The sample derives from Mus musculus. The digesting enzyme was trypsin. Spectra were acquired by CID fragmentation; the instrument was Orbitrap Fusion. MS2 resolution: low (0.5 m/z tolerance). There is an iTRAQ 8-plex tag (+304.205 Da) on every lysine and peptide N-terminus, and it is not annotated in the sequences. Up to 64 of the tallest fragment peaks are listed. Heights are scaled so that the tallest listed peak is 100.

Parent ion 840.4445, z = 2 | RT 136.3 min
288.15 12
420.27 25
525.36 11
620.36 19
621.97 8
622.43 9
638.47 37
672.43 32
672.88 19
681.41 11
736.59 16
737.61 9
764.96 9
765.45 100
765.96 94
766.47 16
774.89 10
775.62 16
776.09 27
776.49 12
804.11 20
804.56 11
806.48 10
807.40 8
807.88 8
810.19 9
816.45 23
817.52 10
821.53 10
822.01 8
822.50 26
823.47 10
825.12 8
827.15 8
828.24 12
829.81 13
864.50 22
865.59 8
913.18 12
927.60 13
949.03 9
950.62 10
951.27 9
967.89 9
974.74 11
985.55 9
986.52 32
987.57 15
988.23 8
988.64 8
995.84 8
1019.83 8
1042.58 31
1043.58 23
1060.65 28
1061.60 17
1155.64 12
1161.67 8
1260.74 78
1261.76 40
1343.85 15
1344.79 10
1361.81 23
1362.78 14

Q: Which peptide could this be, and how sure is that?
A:
1. GYLPEPVTVTWN | very high, 99%

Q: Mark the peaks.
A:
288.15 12 n/a
420.27 25 y3
525.36 11 b2
620.36 19 y5
621.97 8 n/a
622.43 9 n/a
638.47 37 b3
672.43 32 n/a
672.88 19 n/a
681.41 11 n/a
736.59 16 n/a
737.61 9 n/a
764.96 9 n/a
765.45 100 n/a
765.96 94 n/a
766.47 16 n/a
774.89 10 n/a
775.62 16 n/a
776.09 27 n/a
776.49 12 n/a
804.11 20 n/a
804.56 11 n/a
806.48 10 n/a
807.40 8 n/a
807.88 8 n/a
810.19 9 n/a
816.45 23 y7
817.52 10 y7 13C
821.53 10 n/a
822.01 8 n/a
822.50 26 n/a
823.47 10 n/a
825.12 8 n/a
827.15 8 n/a
828.24 12 n/a
829.81 13 n/a
864.50 22 b5
865.59 8 b5 13C
913.18 12 n/a
927.60 13 n/a
949.03 9 n/a
950.62 10 n/a
951.27 9 n/a
967.89 9 n/a
974.74 11 n/a
985.55 9 n/a
986.52 32 n/a
987.57 15 n/a
988.23 8 n/a
988.64 8 n/a
995.84 8 n/a
1019.83 8 n/a
1042.58 31 y9
1043.58 23 y9 13C
1060.65 28 b7
1061.60 17 b7 13C
1155.64 12 y10
1161.67 8 b8
1260.74 78 b9
1261.76 40 b9 13C
1343.85 15 b10-H2O
1344.79 10 b10-H2O 13C
1361.81 23 b10
1362.78 14 b10 13C

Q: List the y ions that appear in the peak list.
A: y3, y5, y7, y9 and y10.